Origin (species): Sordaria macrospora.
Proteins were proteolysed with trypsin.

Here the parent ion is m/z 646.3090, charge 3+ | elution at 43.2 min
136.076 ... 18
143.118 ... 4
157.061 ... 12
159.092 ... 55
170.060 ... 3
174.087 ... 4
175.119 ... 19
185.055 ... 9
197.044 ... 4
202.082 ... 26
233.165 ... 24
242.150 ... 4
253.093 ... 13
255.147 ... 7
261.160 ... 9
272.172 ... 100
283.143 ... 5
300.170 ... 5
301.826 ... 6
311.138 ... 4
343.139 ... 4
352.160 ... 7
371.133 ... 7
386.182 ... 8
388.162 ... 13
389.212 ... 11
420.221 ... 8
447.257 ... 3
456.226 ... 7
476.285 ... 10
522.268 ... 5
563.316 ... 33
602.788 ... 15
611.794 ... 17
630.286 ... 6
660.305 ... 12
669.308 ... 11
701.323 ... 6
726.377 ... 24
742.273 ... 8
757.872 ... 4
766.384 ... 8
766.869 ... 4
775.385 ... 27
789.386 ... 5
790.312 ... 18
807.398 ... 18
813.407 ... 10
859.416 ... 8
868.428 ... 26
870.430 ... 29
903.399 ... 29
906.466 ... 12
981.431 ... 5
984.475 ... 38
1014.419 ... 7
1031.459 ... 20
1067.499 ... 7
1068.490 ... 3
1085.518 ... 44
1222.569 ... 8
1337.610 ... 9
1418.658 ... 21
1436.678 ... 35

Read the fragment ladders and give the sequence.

In neutral form, the 3+ precursor at m/z 646.3090 has a mass of 1935.905 Da.

y series, C-terminal residue first, counted from water plus a proton (19.018):
y1 175.119: +156.101 = R
y? 476.285: +301.166 = an unresolved gap
y? 563.316: +87.031 = S
y? 726.377: +163.061 = Y
y? 813.407: +87.030 = S
y? 870.430: +57.023 = G
y? 984.475: +114.045 = N
y? 1085.518: +101.043 = T
y? 1222.569: +137.051 = H
y? 1337.610: +115.041 = D
y? 1436.678: +99.068 = V
Subtract the last y ion from the whole peptide (MH+): 500.23 = an unresolved gap

b series | from N-terminus | start H+ (1.007):
b2 202.082: +201.075 = a gap, perhaps N + S
b3 388.162: +186.080 = W
b? 1067.499: +679.337 = an unresolved gap

From b 388.162, y 1436.678 and the neutral mass: 113.08 = L/I

Reading, N- to C-terminus: <gap 201.075>WLVDHTNGSYS<gap 301.166>R (unresolved stretches are given as masses). I and L are not distinguished.

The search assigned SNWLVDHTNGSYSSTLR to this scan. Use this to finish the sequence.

SN accounts for the 201.075 gap (calc. 201.075).
STL accounts for the 301.166 gap (calc. 301.164).
Calculated mass 1935.908 Da; observed 1935.905 Da.

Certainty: secure, 99%
Peak assignments:
Y immonium 136.076
W immonium 159.092
a2+ 174.087
y1+ 175.119
b2-NH3+ 185.055
b2+ 202.082
DH internal 253.093
WL internal 300.170
VDH internal 352.160
b3-NH3+ 371.133
b3+ 388.162
y4+ 476.285
y5+ 563.316
y11-H2O++ 602.788
y11++ 611.794
y12-H2O++ 660.305
y12++ 669.308
y6+ 726.377
y14-H2O++ 766.384
y14-NH3++ 766.869
y14++ 775.385
y7+ 813.407
y15-H2O++ 859.416
y15++ 868.428
y8+ 870.430
y9+ 984.475
b9+ 1067.499
y10-NH3+ 1068.490
y10+ 1085.518
y11+ 1222.569
y12+ 1337.610
y13-H2O+ 1418.658
y13+ 1436.678